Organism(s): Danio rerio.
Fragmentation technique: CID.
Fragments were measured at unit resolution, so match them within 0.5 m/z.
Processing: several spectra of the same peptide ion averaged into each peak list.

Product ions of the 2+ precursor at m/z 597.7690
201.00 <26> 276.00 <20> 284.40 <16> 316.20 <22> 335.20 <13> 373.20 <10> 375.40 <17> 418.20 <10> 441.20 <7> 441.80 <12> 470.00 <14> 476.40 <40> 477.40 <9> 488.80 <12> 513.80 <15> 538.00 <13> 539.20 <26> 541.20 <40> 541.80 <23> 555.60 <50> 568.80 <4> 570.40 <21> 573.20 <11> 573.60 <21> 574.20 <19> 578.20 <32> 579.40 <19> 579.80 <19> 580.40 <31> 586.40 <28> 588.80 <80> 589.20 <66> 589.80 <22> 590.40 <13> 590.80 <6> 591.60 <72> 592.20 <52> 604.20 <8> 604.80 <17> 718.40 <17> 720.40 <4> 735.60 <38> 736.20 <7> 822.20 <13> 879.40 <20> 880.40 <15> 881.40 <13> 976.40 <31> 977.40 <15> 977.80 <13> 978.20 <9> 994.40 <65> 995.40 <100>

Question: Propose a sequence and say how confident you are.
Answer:
- AEDGSMQTVEK (confident, 99%)

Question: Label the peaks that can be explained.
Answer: y2 +EK = 276.00; y3 +V = 375.40; y4 +T = 476.40; y5 +Q = 604.20; y6 +M = 735.60; y7 +S = 822.20; y8 +G = 879.40; y9 +D = 994.40; b2 +AE = 201.00; b3 +D = 316.20; b4 +G = 373.20; y5-H2O = 586.40; y6-NH3 = 718.40; b6-H2O = 573.20; prec-H2O++ = 588.80; y4 M+1 = 477.40; y8 M+1 = 880.40